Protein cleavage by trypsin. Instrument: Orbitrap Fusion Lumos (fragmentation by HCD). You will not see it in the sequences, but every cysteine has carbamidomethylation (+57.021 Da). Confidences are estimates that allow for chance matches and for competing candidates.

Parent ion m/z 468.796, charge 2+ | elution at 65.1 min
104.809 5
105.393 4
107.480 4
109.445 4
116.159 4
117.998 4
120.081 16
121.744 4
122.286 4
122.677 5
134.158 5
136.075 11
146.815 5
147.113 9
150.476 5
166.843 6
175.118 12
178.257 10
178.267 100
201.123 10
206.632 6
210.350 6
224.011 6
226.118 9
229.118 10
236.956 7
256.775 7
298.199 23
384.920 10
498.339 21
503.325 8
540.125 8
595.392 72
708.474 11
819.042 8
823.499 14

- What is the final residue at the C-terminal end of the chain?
  That is arginine (R).

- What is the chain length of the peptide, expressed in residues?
  The peptide has 8 residues.

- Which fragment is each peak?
  175.118 [y(1)] | 201.123 [a(2)] | 229.118 [b(2)] | 298.199 [y(5)²⁺] | 498.339 [y(4)] | 595.392 [y(5)] | 708.474 [y(6)] | 823.499 [y(7)]

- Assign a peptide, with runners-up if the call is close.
  #1 IDIPPLLR (0.99)

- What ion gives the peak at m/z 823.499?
  Peak at m/z 823.499, assigned y(7): the last 7 residues (DIPPLLR), charge 1+.